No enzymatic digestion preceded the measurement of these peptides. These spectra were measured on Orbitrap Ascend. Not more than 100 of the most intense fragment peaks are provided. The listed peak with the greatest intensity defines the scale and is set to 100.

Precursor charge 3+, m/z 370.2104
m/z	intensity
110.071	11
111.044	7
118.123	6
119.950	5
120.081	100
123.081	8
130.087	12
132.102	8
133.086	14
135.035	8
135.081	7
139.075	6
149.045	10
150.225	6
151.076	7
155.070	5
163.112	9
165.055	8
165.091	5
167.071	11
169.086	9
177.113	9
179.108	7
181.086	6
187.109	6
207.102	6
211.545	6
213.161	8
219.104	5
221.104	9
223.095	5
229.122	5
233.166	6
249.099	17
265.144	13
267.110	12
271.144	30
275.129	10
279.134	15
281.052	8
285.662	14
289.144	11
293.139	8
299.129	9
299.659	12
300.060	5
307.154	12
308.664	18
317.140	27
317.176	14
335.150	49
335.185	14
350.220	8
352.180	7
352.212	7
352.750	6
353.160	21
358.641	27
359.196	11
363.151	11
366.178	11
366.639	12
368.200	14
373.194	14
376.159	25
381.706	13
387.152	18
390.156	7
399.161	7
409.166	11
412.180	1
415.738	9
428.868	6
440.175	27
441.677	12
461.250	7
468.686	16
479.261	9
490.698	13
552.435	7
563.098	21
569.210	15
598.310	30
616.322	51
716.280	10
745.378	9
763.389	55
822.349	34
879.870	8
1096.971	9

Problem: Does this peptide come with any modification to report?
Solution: None.

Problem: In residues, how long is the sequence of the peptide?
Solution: Residues: 9.

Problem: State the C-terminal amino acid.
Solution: Leucine or isoleucine, written L/I.

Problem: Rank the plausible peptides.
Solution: EHVLHFITI (almost certain)

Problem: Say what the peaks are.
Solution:
ion	m/z
y1	132.102
b2	267.110
b3	366.178
b4	479.261
b5	616.322
b5++	308.664
b6	763.389
b2-H2O	249.099
b4-H2O	461.250
b5-H2O	598.310
b5-H2O++	299.659
b6-H2O	745.378
b6-H2O++	373.194
internal HVL	350.220
immonium H	110.071
immonium F	120.081

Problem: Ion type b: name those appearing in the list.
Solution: b2, b3, b4, b5 and b6.

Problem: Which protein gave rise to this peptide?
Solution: Ubiquitin conjugation factor E4 A (UBE4A, Q14139), residues 655 to 663.

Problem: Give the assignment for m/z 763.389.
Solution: m/z: 763.389 | Ion: b6 | Description: the first 6 residues (EHVLHF), charge 1+

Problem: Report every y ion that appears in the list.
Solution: y1.